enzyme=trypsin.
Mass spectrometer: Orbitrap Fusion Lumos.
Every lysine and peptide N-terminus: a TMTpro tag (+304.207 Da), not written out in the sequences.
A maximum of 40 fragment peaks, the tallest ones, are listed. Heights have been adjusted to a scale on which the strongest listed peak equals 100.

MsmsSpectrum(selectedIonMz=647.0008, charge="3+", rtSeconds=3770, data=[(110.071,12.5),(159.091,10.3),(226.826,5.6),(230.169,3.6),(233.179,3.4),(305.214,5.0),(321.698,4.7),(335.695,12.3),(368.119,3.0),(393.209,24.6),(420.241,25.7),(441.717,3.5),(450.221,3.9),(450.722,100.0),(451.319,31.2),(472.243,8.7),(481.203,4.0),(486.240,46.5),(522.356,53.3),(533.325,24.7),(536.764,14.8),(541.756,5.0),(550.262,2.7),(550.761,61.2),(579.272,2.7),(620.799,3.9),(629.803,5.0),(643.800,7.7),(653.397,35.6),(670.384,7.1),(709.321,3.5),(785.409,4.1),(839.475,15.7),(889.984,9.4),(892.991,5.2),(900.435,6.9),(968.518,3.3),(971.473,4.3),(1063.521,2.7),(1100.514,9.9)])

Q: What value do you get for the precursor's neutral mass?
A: 1937.981 Da, the result of (m/z minus 1.00728) times 3.

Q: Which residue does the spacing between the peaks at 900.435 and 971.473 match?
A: With a residue mass of 71.037, alanine (A) matches the gap of 71.038.

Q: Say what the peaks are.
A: 451.319 y_1 +K, 522.356 y_2 +A, 653.397 y_3 +M, 839.475 y_4 +W, 968.518 y_5 +E, 420.241 b_1 +D, 533.325 b_2 +L, 670.384 b_3 +H, 335.695 b_3^2, 785.409 b_4 +D, 393.209 b_4^2, 900.435 b_5 +D, 450.722 b_5^2, 971.473 b_6 +A, 486.240 b_6^2, 1100.514 b_7 +E, 550.761 b_7^2, 643.800 b_8^2 +W, 709.321 b_9^2 +M, 441.717 b_5-18^2, 541.756 b_7-18^2, 368.119 internal HDD, 481.203 internal LHDD, 110.071 Imm-H, 159.091 Imm-W, 305.214 cleaved tag

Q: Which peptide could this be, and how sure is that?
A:
1. DLHDDAEWMAK (99%)

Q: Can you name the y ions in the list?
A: y1, y2, y3, y4 and y5.

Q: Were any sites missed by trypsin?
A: Zero missed sites.

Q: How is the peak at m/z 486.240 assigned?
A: Peak m/z 486.240 -> b_6^2: the first 6 residues (DLHDDA), charge 2+.